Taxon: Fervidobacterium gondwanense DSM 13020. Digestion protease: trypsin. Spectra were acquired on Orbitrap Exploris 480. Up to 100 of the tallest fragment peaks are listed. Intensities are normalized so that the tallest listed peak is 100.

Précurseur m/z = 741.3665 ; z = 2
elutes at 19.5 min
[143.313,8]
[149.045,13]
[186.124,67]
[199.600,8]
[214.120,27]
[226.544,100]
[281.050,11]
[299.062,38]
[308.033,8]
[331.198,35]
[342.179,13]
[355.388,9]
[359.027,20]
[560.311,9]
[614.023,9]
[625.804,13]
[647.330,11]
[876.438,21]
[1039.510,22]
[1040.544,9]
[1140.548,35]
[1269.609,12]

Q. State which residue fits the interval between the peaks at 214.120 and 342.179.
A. The gap is 128.059, which matches glutamine (Q), residue mass 128.059.

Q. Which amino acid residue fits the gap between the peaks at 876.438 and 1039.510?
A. Gap: 163.072 | Match: tyrosine (Y) | Residue mass: 163.063

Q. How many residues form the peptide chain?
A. The peptide has 14 residues.

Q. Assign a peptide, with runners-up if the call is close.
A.
#1 NVQTYTQSGTAPSK [99%]

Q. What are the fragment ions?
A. 186.124 (a2); 214.120 (b2); 331.198 (y3); 342.179 (b3); 560.311 (y6); 625.804 (y12-18^2); 647.330 (y7); 876.438 (y9); 1039.510 (y10); 1140.548 (y11)

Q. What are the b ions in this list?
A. b2 and b3.

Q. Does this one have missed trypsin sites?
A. No.